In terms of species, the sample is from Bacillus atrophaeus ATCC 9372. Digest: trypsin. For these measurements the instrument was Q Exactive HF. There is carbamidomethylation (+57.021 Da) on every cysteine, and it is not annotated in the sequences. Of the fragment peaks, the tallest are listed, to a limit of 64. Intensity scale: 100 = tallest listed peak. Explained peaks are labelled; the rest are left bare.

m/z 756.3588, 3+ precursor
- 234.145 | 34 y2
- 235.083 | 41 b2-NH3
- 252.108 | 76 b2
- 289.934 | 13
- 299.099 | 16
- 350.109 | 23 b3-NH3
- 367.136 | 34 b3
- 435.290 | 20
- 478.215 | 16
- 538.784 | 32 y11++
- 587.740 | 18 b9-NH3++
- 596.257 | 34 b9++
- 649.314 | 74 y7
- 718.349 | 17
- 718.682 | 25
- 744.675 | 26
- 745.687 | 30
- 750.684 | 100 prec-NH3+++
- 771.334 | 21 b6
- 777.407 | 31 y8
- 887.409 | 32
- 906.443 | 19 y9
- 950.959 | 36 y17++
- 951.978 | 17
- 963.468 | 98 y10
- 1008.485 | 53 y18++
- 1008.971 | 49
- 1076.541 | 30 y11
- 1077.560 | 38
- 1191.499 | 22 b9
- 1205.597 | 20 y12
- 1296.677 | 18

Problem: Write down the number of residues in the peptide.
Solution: Peptide length = 20 residues.

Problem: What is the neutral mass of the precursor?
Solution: 2266.055 Da = 3 × (m/z − 1.00728).

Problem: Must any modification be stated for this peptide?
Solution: None to report.

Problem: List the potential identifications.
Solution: NHDKEFYQEIGEKGGEATSK
Confidence in the match: firm, 99%
Competing matches: nothing close

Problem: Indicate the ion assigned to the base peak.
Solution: m/z 750.684, ion prec-NH3+++, the whole peptide after loss of ammonia.

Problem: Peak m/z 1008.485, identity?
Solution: The ion y18++ gives the peak at m/z 1008.485; it corresponds to the last 18 residues (DKEFYQEIGEKGGEATSK), charge 2+.

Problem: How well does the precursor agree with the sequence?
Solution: Computed m/z 756.3573, giving +1.9 ppm error.